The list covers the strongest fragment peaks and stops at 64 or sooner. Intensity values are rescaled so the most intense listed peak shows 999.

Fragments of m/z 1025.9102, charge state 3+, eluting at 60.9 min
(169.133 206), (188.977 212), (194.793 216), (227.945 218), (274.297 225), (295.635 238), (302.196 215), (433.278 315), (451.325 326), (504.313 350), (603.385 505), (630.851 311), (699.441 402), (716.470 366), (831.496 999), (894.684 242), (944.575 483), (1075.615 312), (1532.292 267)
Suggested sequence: [TMTpro]-QAVIDLMQGVPVTEDLYSIFTK[TMTpro]
Probability: 90%
Close rivals: none
Modified residues: a TMTpro tag on the N-terminus and a TMTpro tag on K22 | Molecular formula: C128[13C]14H229N27[15N]4O41S | Error: +7.4 ppm | Bonds covered: 9 of 21 | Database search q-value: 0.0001 | Protein: Phosphatidylinositide phosphatase SAC2 (Inpp5f, Q8CDA1) | Protein positions: 559-580 | Organism: Mus musculus | Observed mass: 3074.709 Da
Labelled peaks: b1 at 433.278; y1 at 451.325; b2 at 504.313; b3 at 603.385; y3 at 699.441; b4 at 716.470; b5 at 831.496; b6 at 944.575; b7 at 1075.615

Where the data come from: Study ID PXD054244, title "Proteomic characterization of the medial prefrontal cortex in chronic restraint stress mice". The sample was taken from Mus musculus. Recorded for this sample: material: medial prefrontal cortex. For digestion, trypsin was used. Data were collected on Orbitrap Fusion Lumos.